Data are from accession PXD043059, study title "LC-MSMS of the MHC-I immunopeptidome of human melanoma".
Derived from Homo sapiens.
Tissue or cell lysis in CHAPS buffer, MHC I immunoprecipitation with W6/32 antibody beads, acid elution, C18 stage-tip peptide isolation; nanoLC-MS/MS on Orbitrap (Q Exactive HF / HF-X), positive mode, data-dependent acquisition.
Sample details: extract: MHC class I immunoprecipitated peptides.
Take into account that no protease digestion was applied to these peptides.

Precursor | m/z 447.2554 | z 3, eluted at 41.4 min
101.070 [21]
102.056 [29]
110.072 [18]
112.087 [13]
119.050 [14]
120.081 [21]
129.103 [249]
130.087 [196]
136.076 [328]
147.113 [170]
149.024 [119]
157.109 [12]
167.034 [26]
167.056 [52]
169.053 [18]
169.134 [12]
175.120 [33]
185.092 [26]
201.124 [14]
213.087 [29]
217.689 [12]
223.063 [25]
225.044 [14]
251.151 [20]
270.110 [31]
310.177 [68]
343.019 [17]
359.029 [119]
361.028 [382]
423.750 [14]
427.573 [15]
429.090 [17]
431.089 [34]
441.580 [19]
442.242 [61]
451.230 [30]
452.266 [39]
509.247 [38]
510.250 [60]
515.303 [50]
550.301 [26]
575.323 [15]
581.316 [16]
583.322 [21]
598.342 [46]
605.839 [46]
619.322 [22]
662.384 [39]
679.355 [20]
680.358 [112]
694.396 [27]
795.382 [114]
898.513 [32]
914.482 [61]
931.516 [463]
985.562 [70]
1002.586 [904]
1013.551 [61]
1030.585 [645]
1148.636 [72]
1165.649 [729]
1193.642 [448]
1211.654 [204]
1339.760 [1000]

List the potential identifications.
RVADRLYGVYK (0.99)

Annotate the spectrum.
p 1339.760; a9 1002.586; y10-18 1165.649; b9 1030.585; b8 931.516; b10 1193.642; imm. Y 136.076; y1-18 129.103; y1-17 130.087; y1 147.113; y2 310.177; b8-17 914.482; b4 442.242; y8 1013.551; b5 598.342; y7 898.513; b6-17 694.396; y10-18^2+ 583.322; p-17^3+ 441.580; b5-17 581.316; imm. R-17 112.087

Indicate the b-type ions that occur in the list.
b4, b5, b8, b9 and b10.

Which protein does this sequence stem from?
Sorting nexin-4 (SNX4, O95219), residues 243 to 253.

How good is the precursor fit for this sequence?
Computed m/z 447.2542, giving +2.6 ppm error.